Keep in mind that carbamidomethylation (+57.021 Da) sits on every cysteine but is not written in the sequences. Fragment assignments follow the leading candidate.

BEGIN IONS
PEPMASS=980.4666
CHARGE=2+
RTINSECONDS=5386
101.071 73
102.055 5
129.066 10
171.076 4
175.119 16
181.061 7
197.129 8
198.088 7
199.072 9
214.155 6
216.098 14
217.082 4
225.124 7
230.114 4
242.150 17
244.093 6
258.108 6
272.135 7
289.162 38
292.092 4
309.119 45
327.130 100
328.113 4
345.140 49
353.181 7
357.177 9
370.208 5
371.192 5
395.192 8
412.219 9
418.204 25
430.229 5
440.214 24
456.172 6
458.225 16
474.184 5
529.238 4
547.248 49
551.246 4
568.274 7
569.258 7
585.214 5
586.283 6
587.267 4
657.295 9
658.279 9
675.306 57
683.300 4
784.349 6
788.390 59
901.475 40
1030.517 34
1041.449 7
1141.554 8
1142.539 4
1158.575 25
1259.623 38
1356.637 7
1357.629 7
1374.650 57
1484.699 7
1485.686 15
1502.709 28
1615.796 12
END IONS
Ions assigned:
ion	m/z
y1 +R	175.119
y2 +N	289.162
y3 +E	418.204
y4 +E	547.248
y5 +Q	675.306
y6 +L	788.390
y7 +L	901.475
y8 +E	1030.517
y9 +Q	1158.575
y10 +T	1259.623
y11 +D	1374.650
y12 +Q	1502.709
y13 +L	1615.796
b2 +ES	217.082
b3 +Q	345.140
b4 +L	458.225
b5 +Q	586.283
y2-NH3	272.135
y4-H2O	529.238
y5-H2O	657.295
y5-NH3	658.279
y9-NH3	1141.554
y11-H2O	1356.637
y11-NH3	1357.629
y12-H2O	1484.699
y12-NH3	1485.686
b2-H2O	199.072
b3-H2O	327.130
b3-NH3	328.113
b4-H2O	440.214
b5-H2O	568.274
b5-NH3	569.258
b6-H2O	683.300
b7-H2O	784.349
b9-H2O	1041.449
a1	102.055
a4	430.229
internal-SQ-H2O	198.088
internal-QL-CO	214.155
internal-SQ	216.098
internal-TQ	230.114
internal-QL	242.150
internal-QD	244.093
internal-QE	258.108
internal-QEL-H2O	353.181
internal-LQD	357.177
internal-QLQ	370.208
internal-QEL	371.192
internal-DTQE	474.184
imm Q	101.071
Likeliest peptide: ESQLQDTQELLQEENR - 99%
Chemical formula: C79H130N24O34; Monoisotopic mass: 1958.9181 Da; Error: +0.3 ppm; Share of listed intensity explained: 89%; Cleavages seen: 14 of 15; Protein match: Myosin-9 (MYH9, P35579); Protein's organism: Homo sapiens; Cleavage: one end was not made by the enzyme; Order not fixed by the main ion series: E1-S2

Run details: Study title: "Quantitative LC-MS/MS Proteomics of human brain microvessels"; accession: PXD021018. Sample organism: Homo sapiens. Recorded for this sample: material: brain microvessels; extract: tryptic peptides (FASP). The enzyme used for digestion was trypsin. Run on Q Exactive HF, fragmented with HCD.